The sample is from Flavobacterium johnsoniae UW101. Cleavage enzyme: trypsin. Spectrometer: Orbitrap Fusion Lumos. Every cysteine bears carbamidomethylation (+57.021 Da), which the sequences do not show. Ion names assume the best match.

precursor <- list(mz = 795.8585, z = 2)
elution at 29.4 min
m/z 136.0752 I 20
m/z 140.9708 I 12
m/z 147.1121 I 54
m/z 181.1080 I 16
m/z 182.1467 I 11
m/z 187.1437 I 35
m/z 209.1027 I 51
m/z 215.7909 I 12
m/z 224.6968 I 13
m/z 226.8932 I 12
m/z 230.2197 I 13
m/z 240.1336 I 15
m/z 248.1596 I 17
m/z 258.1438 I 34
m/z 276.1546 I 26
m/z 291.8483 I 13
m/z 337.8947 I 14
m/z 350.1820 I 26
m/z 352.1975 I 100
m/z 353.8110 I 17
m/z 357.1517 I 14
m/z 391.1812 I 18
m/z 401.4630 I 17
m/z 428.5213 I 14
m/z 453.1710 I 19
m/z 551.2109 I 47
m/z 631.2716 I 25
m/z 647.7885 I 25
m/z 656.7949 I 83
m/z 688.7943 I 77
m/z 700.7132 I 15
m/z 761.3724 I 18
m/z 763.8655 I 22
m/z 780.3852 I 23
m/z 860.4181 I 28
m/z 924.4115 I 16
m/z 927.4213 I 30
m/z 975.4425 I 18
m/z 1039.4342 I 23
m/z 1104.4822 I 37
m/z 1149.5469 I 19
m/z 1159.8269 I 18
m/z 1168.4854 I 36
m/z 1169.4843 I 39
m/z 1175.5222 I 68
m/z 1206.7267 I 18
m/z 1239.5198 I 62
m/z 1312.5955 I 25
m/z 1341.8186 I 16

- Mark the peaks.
  147.1121 (y1) | 276.1546 (y2) | 391.1812 (y3) | 551.2109 (y4) | 924.4115 (y7) | 1039.4342 (y8) | 1168.4854 (y9) | 1239.5198 (y10) | 688.7943 (y11^2) | 352.1975 (b3) | 780.3852 (b7) | 927.4213 (b8) | 258.1438 (y2-H2O) | 860.4181 (y7-CH4SO) | 975.4425 (y8-CH4SO) | 1104.4822 (y9-CH4SO) | 1175.5222 (y10-CH4SO) | 656.7949 (y11-CH4SO^2) | 187.1437 (a2) | 181.1080 (internal HA-CO) | 209.1027 (internal HA) | 453.1710 (internal HAED) | 1169.4843 (y9 isotope)

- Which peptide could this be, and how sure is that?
  TLHAEDLM[+15.9949]ICDEK (99%)

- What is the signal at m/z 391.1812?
  m/z 391.1812 is y3: the last 3 residues (DEK), charge 1+.

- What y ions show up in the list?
  y1, y2, y3, y4, y7, y8, y9, y10 and y11.